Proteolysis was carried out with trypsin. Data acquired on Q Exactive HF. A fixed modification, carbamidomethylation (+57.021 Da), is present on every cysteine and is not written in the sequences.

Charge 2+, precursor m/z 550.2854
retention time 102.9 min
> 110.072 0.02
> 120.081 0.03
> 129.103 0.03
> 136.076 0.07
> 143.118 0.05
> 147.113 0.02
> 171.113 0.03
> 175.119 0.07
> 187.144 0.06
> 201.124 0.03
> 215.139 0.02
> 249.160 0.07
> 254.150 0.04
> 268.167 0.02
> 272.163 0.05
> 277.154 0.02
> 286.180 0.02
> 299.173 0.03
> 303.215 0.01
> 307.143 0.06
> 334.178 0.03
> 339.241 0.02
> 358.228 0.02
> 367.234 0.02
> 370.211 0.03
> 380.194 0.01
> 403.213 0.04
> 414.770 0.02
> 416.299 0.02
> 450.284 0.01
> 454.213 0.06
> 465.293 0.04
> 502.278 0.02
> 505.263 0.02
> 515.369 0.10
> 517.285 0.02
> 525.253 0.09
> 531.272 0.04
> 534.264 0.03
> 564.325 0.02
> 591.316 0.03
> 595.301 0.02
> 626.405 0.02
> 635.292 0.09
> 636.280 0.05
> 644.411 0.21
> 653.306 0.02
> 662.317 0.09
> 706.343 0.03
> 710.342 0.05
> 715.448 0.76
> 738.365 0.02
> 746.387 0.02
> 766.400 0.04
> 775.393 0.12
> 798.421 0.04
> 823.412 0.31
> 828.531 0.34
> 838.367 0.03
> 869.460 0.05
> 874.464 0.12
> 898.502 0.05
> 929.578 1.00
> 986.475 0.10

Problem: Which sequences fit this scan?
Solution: LYGIQAFCK
Reliability: 99%

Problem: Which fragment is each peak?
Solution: y1 = 147.113, y2 = 307.143, y3 = 454.213, y4 = 525.253, y5 = 653.306, y6 = 766.400, y7 = 823.412, y8 = 986.475, b2 = 277.154, b3 = 334.178, y1-H2O = 129.103, y5-NH3 = 636.280, a2 = 249.160, imm(F) = 120.081, imm(Y) = 136.076

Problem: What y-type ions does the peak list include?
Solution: y1, y2, y3, y4, y5, y6, y7 and y8.